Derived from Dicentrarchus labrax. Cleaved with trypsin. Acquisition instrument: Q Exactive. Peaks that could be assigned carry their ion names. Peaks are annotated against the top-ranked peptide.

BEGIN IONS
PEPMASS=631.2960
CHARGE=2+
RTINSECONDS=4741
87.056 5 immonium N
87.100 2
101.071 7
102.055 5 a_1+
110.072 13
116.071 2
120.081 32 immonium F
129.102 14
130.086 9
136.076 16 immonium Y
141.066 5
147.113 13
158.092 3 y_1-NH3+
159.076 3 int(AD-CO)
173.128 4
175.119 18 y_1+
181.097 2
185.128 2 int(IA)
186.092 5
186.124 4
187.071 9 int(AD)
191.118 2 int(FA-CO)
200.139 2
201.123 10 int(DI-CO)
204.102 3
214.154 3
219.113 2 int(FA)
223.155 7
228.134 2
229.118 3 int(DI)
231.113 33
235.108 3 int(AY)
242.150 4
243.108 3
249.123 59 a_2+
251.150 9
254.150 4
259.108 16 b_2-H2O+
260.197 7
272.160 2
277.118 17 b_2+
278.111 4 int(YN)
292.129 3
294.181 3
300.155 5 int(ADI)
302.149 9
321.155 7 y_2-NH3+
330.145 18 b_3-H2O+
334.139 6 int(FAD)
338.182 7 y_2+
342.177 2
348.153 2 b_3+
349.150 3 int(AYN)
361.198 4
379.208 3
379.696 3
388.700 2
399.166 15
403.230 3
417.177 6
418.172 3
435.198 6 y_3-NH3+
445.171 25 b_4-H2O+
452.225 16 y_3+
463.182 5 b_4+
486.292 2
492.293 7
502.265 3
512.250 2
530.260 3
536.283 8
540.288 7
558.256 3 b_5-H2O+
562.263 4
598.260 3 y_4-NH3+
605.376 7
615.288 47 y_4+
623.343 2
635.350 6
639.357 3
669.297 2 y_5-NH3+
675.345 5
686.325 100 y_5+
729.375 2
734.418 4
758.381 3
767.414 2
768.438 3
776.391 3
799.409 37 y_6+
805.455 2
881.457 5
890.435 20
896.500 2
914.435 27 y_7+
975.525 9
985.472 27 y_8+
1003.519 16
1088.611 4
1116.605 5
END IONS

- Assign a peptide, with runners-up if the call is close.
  {"EFADIAYNYR": 0.99}

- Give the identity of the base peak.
  You are looking at y_5+ at m/z 686.325, which corresponds to the last 5 residues (AYNYR), charge 1+.

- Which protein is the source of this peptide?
  Phenylalanine-4-hydroxylase (pah, A0A8C4NXA4), residues 168 to 177.

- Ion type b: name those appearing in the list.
  b2, b3 and b4.